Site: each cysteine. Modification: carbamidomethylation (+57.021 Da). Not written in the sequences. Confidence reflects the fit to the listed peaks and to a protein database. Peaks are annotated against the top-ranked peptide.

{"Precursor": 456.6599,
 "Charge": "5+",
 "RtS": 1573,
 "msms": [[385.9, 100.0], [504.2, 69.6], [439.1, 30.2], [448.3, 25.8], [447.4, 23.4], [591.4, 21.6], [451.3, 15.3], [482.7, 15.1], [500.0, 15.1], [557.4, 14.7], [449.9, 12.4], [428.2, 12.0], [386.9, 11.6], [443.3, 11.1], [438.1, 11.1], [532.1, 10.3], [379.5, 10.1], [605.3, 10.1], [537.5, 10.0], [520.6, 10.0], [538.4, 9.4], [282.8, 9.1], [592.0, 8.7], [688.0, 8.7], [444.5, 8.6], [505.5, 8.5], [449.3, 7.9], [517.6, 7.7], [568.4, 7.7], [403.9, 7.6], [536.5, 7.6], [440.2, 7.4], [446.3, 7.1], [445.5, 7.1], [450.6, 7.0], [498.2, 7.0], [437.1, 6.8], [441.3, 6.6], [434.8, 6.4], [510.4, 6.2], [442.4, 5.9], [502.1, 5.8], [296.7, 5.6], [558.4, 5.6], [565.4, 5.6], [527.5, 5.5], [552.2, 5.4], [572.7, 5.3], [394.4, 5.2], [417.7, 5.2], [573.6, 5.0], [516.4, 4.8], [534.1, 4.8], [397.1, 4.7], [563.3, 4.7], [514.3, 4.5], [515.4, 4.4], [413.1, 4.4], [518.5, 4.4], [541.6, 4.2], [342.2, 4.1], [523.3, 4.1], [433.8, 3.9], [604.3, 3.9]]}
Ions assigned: 385.9 y6++, 394.4 b3, 443.3 y7++, 500.0 y8++, 504.2 b14+++, 520.6 y14+++, 537.5 b10++, 688.0 y12++
Peptide call: HQKVVEIAPAAHLDPQLRTR
How sure: 0.99
Mods: none
Elemental formula: C100H167N33O28
Precursor mass error: -1.2 ppm
Matched intensity: 32%
Backbone bonds with an ion: 7 of 19
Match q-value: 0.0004

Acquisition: The study's record names Homo sapiens and Mus musculus. ITGAV immunoprecipitation with biotinylated antibody and streptavidin magnetic beads; SDS-PAGE in-gel trypsin digestion; nanoLC C18 120 min gradient; Orbitrap Fusion positive-mode DDA, FT MS1 and ion-trap CID MS2. The sample: treatment: ITGAV immunoprecipitation; extract: anti-ITGAV pull-down with streptavidin magnetic beads. The protein sample was treated with trypsin for digestion. The measurements used Orbitrap Fusion Lumos as the mass spectrometer and CID for fragmentation. Fragment masses are of low resolution, good to about 0.5 m/z.